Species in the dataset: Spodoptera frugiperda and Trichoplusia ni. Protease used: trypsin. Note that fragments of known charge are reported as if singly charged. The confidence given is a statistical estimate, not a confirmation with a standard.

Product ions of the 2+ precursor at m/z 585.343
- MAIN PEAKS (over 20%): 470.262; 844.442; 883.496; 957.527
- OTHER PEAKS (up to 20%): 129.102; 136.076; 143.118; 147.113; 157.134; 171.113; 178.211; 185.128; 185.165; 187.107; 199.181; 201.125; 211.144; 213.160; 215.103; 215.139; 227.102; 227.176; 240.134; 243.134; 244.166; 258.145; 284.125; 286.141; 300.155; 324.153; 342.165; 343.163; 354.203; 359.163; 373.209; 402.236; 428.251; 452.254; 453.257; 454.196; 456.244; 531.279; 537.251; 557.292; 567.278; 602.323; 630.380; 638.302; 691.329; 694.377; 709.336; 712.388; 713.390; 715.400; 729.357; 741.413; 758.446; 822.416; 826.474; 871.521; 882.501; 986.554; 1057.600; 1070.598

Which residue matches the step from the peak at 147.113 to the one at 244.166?
Gap: 97.053 | Match: proline (P) | Residue mass: 97.053

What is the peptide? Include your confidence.
VLIELAESAPK
Match confidence: 99%
Runners-up: none in contention

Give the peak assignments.
147.113 y1 | 244.166 y2 | 402.236 y4 | 531.279 y5 | 715.400 y7 | 844.442 y8 | 957.527 y9 | 213.160 b2 | 129.102 y1-H2O | 470.262 y9-H2O^2 | 185.165 a2 | 157.134 int. LA-CO | 185.128 int. LA | 199.181 int. LI-CO | 215.139 int. IE-CO | 227.176 int. LI | 243.134 int. IE